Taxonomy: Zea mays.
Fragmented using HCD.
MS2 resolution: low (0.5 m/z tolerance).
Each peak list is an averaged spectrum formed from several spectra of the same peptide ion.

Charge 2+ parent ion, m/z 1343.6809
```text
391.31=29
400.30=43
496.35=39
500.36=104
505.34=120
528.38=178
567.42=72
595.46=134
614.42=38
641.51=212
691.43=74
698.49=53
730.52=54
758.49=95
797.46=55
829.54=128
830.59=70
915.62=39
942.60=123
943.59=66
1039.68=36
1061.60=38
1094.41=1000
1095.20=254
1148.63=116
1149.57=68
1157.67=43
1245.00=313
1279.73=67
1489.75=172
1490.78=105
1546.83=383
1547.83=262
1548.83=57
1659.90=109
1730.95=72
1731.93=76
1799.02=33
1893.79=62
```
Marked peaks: y5 at 505.34 | y7 +SV at 691.43 | y10 +QQN at 1061.60 | y11 +S at 1148.63 | y12 +M at 1279.73 | y14 +PL at 1489.75 | y15 +G at 1546.83 | y16 +I at 1659.90 | y17 +A at 1730.95 | y21++ at 1094.41 | y24++ +PGF at 1245.00 | b5 at 500.36 | y9-H2O at 915.62 | y11 isotope at 1149.57 | y14 isotope at 1490.78 | y15 isotope at 1547.83 | y17 isotope at 1731.93
Best candidate: VVPGFPPVYAIGPLMSQQNSVDEGGK
Assignment confidence: good, 90%
Modified residues: none | Intensity explained: 62% | Bond coverage: 11 of 25 | Order not shown by the fragments: P3-F5, P6-Y9, P13-L14, Q17-N19, S20-V21, D22-K26